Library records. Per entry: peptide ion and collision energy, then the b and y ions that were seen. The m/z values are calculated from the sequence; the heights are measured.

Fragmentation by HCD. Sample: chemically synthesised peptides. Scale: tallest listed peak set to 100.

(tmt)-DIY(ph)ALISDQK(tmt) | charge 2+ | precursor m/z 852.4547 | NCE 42
345.20	100	b1+
376.28	26	y1+
458.28	31	b2+
504.33	45	y2+
619.36	7	y3+
701.31	25	b3+
706.39	18	y4+
772.35	26	b4+
819.48	9	y5+
885.43	18	b5+
932.56	4	y6+
998.52	5	b6+
1003.60	3	y7+
1200.58	3	b8+

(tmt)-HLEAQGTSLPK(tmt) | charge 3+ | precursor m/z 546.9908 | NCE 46
184.12	2	b1++
237.17	12	y2++
240.66	4	b2++
305.18	31	b3++
340.70	16	b4++
367.23	67	b1+
376.28	42	y1+
404.73	4	b5++
433.24	3	b6++
473.33	100	y2+
480.31	29	b2+
586.41	3	y3+
609.36	49	b3+
673.44	4	y4+
680.39	24	b4+
808.45	7	b5+
831.51	1	y6+
865.47	4	b6+

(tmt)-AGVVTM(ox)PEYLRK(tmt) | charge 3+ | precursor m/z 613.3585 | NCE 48
266.69	1	y2++
301.21	38	b1+
323.23	3	y3++
358.23	81	b2+
376.28	62	y1+
404.77	13	y4++
457.30	100	b3+
517.81	8	y6++
532.38	3	y2+
556.37	39	b4+
645.46	2	y3+
657.41	20	b5+
804.45	2	b6+
808.52	3	y4+
1034.62	6	y6+
1462.79	2	b11+

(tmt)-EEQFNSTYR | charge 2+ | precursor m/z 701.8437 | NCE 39
175.12	100	y1+
338.18	16	y2+
359.21	38	b1+
439.23	8	y3+
488.26	38	b2+
616.31	60	b3+
640.30	8	y5+
763.38	34	b4+
787.37	10	y6+
877.43	30	b5+
915.43	27	y7+
964.46	16	b6+
1044.47	24	y8+
1065.51	11	b7+
1228.57	22	b8+

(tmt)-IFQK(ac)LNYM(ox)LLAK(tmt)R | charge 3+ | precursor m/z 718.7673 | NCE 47
175.12	68	y1+
266.69	2	y2++
302.21	4	y3++
343.25	100	b1+
358.75	6	y4++
394.75	39	b4++
415.29	12	y5++
490.32	56	b2+
532.38	8	y2+
589.84	8	b7++
603.41	11	y3+
618.38	77	b3+
716.50	11	y4+
788.49	61	b4+
829.58	11	y5+
901.57	25	b5+
1015.61	26	b6+
1178.68	4	b7+

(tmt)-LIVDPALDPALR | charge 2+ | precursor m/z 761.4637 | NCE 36
175.12	9	y1+
343.25	18	b1+
456.29	100	y4+
555.41	9	b3+
670.43	49	b4+
838.52	3	b6+
852.49	31	y8+
951.61	2	b7+
967.52	2	y9+
1066.63	18	b8+
1179.67	3	y11+

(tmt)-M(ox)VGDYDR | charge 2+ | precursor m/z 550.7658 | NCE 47
175.12	100	y1+
290.15	6	y2+
377.21	5	b1+
453.21	50	y3+
568.24	3	y4+
625.26	6	y5+
648.32	4	b4+
724.33	10	y6+